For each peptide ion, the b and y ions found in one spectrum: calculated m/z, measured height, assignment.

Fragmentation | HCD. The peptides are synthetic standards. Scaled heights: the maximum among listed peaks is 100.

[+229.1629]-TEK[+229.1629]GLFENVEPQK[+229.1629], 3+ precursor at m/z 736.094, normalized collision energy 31
252.671 1 y2²⁺
301.197 24 y3²⁺
331.218 3 b1
376.276 19 y1
409.263 4 b3²⁺
437.774 4 b4²⁺
460.260 4 b2
494.316 16 b5²⁺
504.334 7 y2
567.850 17 b6²⁺
601.387 100 y3
632.371 30 b7²⁺
689.393 60 b8²⁺
738.927 39 b9²⁺
803.448 85 b10²⁺
829.498 7 y5
851.974 2 b11²⁺
874.011 3 y11²⁺
916.004 2 b12²⁺
938.533 2 y12²⁺
943.541 7 y6
987.624 2 b5
1072.584 4 y7
1134.692 2 b6
1219.652 3 y8
1263.735 2 b7
1377.778 2 b8
1476.846 2 b9
1605.889 5 b10

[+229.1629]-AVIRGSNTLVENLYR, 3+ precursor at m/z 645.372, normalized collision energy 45
175.119 100 y1
301.207 45 b1
335.234 8 b4²⁺
338.182 19 y2
363.745 3 b5²⁺
400.276 82 b2
407.261 2 b6²⁺
451.266 12 y3
464.282 15 b7²⁺
513.360 44 b3
514.806 52 b8²⁺
565.309 39 y4
571.348 57 b9²⁺
620.882 40 b10²⁺
685.404 38 b11²⁺
694.352 36 y5
711.378 4 y12²⁺
742.425 23 b12²⁺
793.420 42 y6
813.514 3 b6
817.455 2 y14²⁺
880.499 6 b14²⁺
906.504 22 y7
927.557 4 b7
1007.552 11 y8
1028.605 8 b8
1121.595 5 y9
1141.689 10 b9
1208.627 5 y10
1240.757 2 b10
1265.648 20 y11
1369.800 3 b11
1483.843 3 b12

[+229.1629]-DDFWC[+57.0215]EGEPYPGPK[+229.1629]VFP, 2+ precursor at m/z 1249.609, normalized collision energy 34
345.197 25 b1
460.224 69 b2
607.292 40 b3
719.465 5 y4
793.372 25 b4
816.518 22 y5
873.540 10 y6
953.402 21 b5
970.592 100 y7
1069.009 63 b14²⁺
1082.445 28 b6
1118.543 47 b15²⁺
1133.656 6 y8
1139.467 22 b7
1192.077 42 b16²⁺
1230.708 40 y9
1268.509 74 b8
1365.562 7 b9
1416.772 7 y11
1528.625 27 b10
1682.699 4 b12

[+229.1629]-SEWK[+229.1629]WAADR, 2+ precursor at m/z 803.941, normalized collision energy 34
175.119 100 y1
290.146 4 y2
317.202 13 b1
361.183 4 y3
432.220 8 y4
446.245 15 b2
495.295 4 b4²⁺
581.322 15 y7²⁺
588.334 7 b5²⁺
618.299 10 y5
623.853 13 b6²⁺
632.324 4 b3
645.843 4 y8²⁺
659.371 8 b7²⁺
716.885 67 b8²⁺
975.557 5 y6
989.582 12 b4
1161.637 9 y7
1175.661 3 b5
1317.736 3 b7
1432.763 30 b8

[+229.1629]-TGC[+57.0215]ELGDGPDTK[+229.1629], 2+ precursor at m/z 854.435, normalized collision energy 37
331.218 21 b1
376.276 26 y1
388.239 9 b2
477.323 100 y2
548.270 13 b3
592.350 3 y3
677.313 38 b4
689.403 12 y4
746.425 92 y5
790.397 17 b5
847.418 9 b6
861.452 6 y6
918.473 17 y7
962.445 71 b7
1019.467 7 b8
1031.557 7 y8
1160.600 2 y9
1231.546 18 b10
1320.630 1 y10
1332.594 2 b11
1377.652 4 y11

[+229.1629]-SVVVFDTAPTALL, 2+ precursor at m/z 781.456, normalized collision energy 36
132.102 1 y1
245.186 8 y2
316.223 1 y3
317.202 5 b1
416.271 17 b2
417.271 2 y4
514.324 17 y5
515.339 53 b3
614.407 100 b4
761.476 28 b5
876.503 50 b6
977.551 37 b7
1047.572 2 y10
1048.588 56 b8
1246.688 1 b10

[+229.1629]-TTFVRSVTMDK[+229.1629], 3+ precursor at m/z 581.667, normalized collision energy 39
331.218 12 b1
376.276 100 y1
417.755 25 b5²⁺
432.266 21 b2
461.271 7 b6²⁺
491.303 43 y2
510.806 2 b7²⁺
561.329 12 b8²⁺
579.334 52 b3
582.834 6 y8²⁺
622.343 32 y3
626.850 5 b9²⁺
656.368 5 y9²⁺
678.402 22 b4
684.363 52 b10²⁺
706.892 12 y10²⁺
723.391 45 y4
822.459 9 y5
909.491 14 y6

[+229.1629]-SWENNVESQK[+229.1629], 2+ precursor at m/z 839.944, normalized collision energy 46
317.202 100 b1
376.276 34 y1
503.282 28 b2
591.366 19 y3
632.324 33 b3
720.409 8 y4
746.367 27 b4
819.477 3 y5
860.410 26 b5
933.520 1 y6
959.478 4 b6
1088.521 3 b7

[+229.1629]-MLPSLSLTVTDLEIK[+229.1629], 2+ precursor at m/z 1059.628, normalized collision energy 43
361.211 100 b1
376.276 42 y1
474.295 45 b2
489.360 23 y2
571.348 3 b3
618.402 7 y3
658.380 10 b4
731.486 12 y4
771.464 6 b5
846.513 3 y5
858.496 7 b6
947.561 5 y6
971.580 3 b7
1046.630 2 y7
1072.627 2 b8
1147.677 2 y8

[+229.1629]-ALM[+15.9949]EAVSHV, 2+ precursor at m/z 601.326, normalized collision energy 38
118.086 4 y1
255.145 100 y2
301.207 17 b1
342.177 51 y3
414.291 25 b2
441.246 6 y4
512.283 3 y5
542.787 6 b8²⁺
561.327 12 b3
690.369 36 b4
761.406 56 b5
860.475 41 b6
947.507 37 b7

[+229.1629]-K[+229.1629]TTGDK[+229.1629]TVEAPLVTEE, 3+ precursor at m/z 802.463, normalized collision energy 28
148.060 10 y1
277.103 16 y2
378.151 29 y3
477.219 8 y4
481.290 14 b5²⁺
587.428 3 b1
659.919 2 b6²⁺
687.356 14 y6
710.442 63 b7²⁺
758.393 3 y7
759.977 14 b8²⁺
824.498 49 b9²⁺
846.545 5 b4
860.016 100 b10²⁺
908.543 11 b11²⁺
961.572 5 b5
965.085 90 b12²⁺
1014.619 70 b13²⁺
1065.143 19 b14²⁺
1129.664 3 b15²⁺

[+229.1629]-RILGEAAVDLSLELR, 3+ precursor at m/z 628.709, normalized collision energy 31
175.119 16 y1
193.639 2 b1²⁺
250.181 1 b2²⁺
288.203 52 y2
306.723 2 b3²⁺
335.234 2 b4²⁺
365.727 1 y6²⁺
399.755 25 b5²⁺
417.246 5 y3
435.274 18 b6²⁺
470.793 45 b7²⁺
472.774 1 y8²⁺
520.327 34 b8²⁺
530.330 10 y4
577.840 100 b9²⁺
617.362 32 y5
634.382 20 b10²⁺
677.898 27 b11²⁺
730.446 45 y6
734.440 9 b12²⁺
798.503 7 b5
798.962 55 b13²⁺
845.473 56 y7
855.504 5 b14²⁺
869.541 7 b6
940.578 16 b7
944.541 20 y8
1015.578 11 y9
1039.646 3 b8
1086.615 10 y10
1154.673 7 b9
1267.757 1 b10
1272.679 1 y12
1354.789 1 b11